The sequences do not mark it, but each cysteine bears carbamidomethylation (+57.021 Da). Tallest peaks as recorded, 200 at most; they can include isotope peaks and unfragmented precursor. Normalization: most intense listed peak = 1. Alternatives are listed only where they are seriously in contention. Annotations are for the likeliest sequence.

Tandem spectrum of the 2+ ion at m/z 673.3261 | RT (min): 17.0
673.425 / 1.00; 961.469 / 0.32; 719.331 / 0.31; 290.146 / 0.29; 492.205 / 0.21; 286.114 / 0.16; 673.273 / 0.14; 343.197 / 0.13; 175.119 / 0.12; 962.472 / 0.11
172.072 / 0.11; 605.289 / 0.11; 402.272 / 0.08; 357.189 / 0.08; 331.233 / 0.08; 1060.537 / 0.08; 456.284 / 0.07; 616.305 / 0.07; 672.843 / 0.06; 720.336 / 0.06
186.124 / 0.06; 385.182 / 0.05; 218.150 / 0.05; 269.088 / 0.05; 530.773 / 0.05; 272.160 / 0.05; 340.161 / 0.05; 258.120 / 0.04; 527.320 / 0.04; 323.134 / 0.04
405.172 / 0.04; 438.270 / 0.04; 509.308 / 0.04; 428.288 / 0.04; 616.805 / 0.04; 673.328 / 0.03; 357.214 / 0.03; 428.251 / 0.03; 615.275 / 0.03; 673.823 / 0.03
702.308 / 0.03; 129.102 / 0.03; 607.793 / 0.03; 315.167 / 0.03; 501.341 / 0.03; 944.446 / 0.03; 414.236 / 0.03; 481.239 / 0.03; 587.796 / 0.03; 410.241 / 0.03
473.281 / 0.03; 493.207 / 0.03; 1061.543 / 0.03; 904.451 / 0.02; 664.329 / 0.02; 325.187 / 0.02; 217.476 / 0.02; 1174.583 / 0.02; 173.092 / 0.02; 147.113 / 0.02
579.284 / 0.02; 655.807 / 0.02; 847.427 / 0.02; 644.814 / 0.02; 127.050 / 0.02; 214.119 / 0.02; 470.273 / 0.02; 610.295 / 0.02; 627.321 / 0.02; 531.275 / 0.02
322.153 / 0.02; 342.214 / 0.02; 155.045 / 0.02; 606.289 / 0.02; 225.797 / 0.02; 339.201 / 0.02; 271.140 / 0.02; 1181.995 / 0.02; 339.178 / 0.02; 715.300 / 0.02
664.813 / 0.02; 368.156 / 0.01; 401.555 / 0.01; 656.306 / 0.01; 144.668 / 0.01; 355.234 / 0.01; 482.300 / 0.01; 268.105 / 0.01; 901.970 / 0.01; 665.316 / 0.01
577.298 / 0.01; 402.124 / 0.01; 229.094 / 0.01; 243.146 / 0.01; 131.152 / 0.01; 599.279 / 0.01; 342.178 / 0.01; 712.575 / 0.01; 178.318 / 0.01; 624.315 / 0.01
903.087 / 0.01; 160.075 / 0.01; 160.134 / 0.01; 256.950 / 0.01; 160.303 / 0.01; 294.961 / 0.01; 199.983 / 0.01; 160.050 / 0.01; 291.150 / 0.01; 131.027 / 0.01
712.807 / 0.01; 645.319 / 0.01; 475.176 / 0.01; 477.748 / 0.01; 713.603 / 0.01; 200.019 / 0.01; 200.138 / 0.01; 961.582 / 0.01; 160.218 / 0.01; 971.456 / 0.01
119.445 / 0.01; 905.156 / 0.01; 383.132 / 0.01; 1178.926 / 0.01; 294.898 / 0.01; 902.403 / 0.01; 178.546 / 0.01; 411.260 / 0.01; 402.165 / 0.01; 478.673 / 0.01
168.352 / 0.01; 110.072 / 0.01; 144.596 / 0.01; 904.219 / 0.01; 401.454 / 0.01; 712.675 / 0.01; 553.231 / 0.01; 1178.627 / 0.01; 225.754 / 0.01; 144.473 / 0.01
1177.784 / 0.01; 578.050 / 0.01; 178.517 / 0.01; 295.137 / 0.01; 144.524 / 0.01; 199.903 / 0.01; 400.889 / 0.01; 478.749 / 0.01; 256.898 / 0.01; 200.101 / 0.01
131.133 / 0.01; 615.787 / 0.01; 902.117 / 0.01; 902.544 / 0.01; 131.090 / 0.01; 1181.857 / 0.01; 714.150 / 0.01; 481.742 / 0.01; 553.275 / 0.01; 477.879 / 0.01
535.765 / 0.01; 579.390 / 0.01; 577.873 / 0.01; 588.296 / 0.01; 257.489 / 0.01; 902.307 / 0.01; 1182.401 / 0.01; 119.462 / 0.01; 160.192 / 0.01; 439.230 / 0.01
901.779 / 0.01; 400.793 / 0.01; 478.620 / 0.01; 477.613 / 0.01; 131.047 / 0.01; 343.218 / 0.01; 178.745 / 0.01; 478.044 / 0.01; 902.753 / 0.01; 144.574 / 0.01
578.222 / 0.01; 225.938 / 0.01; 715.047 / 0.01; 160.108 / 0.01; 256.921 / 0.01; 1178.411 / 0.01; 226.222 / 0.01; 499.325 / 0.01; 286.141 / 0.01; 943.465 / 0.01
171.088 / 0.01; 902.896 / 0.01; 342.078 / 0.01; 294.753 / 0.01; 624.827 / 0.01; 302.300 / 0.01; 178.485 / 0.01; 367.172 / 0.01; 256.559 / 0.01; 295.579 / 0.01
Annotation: b2-NH3 (155.045); b2 (172.072); y1 (175.119); int. NV-CO (186.124); int. NV (214.119); int. NN (229.094); a3 (258.120); b3-H2O (268.105); b3-NH3 (269.088); b3 (286.114); y2 (290.146); y2 iso1 (291.150); int. NIS (315.167); int. VK[GG] (342.214); a4 (357.189); b4-H2O (367.172); b4-NH3 (368.156); b4 (385.182); y3 (405.172); int. K[GG]NI (470.273); y4-NH3 (475.176); y7++ (481.239); y7++ iso1 (481.742); y4 (492.205); y4 iso1 (493.207); y8++ (530.773); y8++ iso1 (531.275); y9-NH3++ (579.284); y9++ (587.796); y9++ iso1 (588.296); y5 (605.289); y5 iso1 (606.289); b5-NH3 (610.295); b5 (627.321); y10++ (644.814); y10++ iso1 (645.319); p-NH3++ (664.813); p-NH3++ iso1 (665.316); p++ (673.328); y6-NH3 (702.308); y6 (719.331); y6 iso1 (720.336); y7-H2O (943.465); y7-NH3 (944.446); y7 (961.469); y7 iso1 (962.472); y8 (1060.537); y8 iso1 (1061.543); y9 (1174.583)
Match: GNNVK[GG]NISDDR (99%)
Modified residues: a diglycine remnant of ubiquitin on K5; Monoisotopic mass: 1344.6382 Da; Error: -0.4 ppm; Matched intensity: 42%; Bond coverage: 10 of 10; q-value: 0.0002; Protein's organism: Phaffia rhodozyma; Neutral mass: 1344.638 Da

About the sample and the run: Taxonomy: Phaffia rhodozyma. Recorded for this sample: strain: CBS 6938; genotype: wild type; material: cells; time: 12 h culture; extract: K-ε-GG ubiquitin remnant peptide enrichment. The digesting enzyme was trypsin. Data were collected with HCD fragmentation on Q Exactive HF-X.